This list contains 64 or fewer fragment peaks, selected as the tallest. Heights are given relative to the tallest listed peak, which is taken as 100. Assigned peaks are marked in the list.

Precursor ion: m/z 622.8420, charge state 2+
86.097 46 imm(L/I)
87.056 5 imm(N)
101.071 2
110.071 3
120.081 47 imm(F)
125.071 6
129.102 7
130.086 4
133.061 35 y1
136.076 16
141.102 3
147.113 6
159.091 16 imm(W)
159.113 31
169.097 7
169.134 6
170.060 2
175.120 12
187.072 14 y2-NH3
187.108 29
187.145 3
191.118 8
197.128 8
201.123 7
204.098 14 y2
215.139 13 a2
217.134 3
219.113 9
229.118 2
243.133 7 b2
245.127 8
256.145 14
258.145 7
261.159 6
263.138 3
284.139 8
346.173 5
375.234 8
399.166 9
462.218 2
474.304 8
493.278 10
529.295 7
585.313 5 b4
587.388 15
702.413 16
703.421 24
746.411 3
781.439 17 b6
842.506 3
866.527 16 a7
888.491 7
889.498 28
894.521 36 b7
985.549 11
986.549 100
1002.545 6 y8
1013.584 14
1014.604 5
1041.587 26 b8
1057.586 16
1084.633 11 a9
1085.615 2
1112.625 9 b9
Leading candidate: LEWRPVIFAN
Chance of being right: 0.99
Modifications: none
Calculated monoisotopic mass: 1243.6713 Da
Matched intensity: 39%
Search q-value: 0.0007
Source protein: Guanine nucleotide-binding protein alpha-2 subunit (gsa2, B3KYI9)
Protein positions: 68-77
Neutral mass: 1243.669 Da
Specificity: one end was not made by the enzyme
Order not shown by the fragments: L1-E2, W3-R4, P5-V6

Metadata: The specimen is from Sordaria macrospora. Conditions of this sample: material: mycelium; medium: biomalt maize medium (BMM), liquid; time: 3 days growth; extract: anti-TagRFP-T pulldown, in-gel tryptic digest. Digestion: trypsin. MS/MS acquired on Q Exactive HF. Charge deconvolution was applied to those fragments whose charge was readable.